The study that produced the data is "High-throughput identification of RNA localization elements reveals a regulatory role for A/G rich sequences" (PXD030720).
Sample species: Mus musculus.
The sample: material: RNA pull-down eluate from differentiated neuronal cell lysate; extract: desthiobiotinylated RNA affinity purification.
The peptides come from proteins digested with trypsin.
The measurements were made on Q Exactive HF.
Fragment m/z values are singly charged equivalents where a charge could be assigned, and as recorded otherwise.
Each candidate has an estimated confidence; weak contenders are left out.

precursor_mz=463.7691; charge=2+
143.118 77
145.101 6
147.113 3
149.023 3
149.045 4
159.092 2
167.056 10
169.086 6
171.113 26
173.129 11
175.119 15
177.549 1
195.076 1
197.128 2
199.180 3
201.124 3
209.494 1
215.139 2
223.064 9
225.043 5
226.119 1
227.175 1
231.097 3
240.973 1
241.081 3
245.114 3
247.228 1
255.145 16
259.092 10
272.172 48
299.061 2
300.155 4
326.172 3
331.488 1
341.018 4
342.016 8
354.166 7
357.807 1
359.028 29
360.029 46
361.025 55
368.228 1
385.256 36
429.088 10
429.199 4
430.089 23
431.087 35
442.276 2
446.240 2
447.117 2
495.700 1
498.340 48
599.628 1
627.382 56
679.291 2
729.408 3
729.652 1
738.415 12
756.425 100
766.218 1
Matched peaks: 175.119 y1+, 272.172 y2+, 385.256 y3+, 498.340 y4+, 627.382 y5+, 756.425 y6+, 171.113 b2+, 300.155 b3+, 429.199 b4+, 255.145 y2-NH3+, 368.228 y3-NH3+, 738.415 y6-H2O+, 143.118 a2+, 199.180 int IL-CO, 227.175 int IL, 231.097 int EE-CO, 241.081 int EE-H2O, 259.092 int EE
Sequence: GIEEILPR, secure
Mods: none | Calculated mass: 925.5233 Da | Error: +0.4 ppm | Matched intensity: 60% | Cleavages seen: 6 of 7 | Precursor neutral mass: 925.524 Da